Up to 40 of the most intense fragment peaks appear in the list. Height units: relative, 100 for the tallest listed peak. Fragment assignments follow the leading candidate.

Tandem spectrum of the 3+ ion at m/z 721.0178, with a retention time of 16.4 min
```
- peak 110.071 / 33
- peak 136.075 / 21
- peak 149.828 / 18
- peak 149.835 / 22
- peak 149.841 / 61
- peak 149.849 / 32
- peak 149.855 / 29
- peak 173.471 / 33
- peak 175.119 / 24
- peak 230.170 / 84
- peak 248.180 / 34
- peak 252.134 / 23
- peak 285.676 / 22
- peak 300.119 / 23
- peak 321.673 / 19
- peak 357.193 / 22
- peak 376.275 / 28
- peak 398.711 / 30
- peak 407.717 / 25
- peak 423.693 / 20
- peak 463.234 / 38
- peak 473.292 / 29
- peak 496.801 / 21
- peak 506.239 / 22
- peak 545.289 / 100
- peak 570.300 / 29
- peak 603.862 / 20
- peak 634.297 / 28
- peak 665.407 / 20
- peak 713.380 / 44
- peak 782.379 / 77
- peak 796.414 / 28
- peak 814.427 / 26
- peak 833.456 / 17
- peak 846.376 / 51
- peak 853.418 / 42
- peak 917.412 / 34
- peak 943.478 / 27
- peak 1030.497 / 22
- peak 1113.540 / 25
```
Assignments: 175.119 y1 +R; 506.239 y4 +PM(ox)S; 634.297 y5 +Q; 846.376 y7 +PD; 423.693 y7++; 917.412 y8 +A; 545.289 b3 +(tmt)-NSN; 713.380 b5 +PA; 814.427 b6 +T; 943.478 b7 +E; 1030.497 b8 +S; 570.300 y5-CH4SO; 782.379 y7-CH4SO; 853.418 y8-CH4SO; 796.414 b6-H2O; 1113.540 b9-H2O; 230.170 cleaved tag
Peptide call: (tmt)-NSNPATESTIAPDQPM(ox)SR (confidence 99%)
Mods: a TMT 6/10/11-plex tag on the N-terminus and oxidation on M16
Molecular formula: C85[13C]4H146N25[15N]O34S
Monoisotopic mass: 2160.0320 Da
Precursor error: -0.2 ppm
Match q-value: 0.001
Protein: Putative ADP-ribosylation factor (CTHT_0022370, G0S432)
Precursor neutral mass: 2160.032 Da
Order taken from the database: N1-N3, P4-A5, T9-I10, P12-D13, P15-S17

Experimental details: Organism: Thermochaetoides thermophila. The sample: strain: CGMCC 3.17990; material: mycelium; medium: CCM medium; time: 3 days growth; temperature: 30, 50 and 55 °C mixed in one TMT set; fraction: 2. The sample was digested using trypsin. Run on Q Exactive Plus, fragmented with HCD.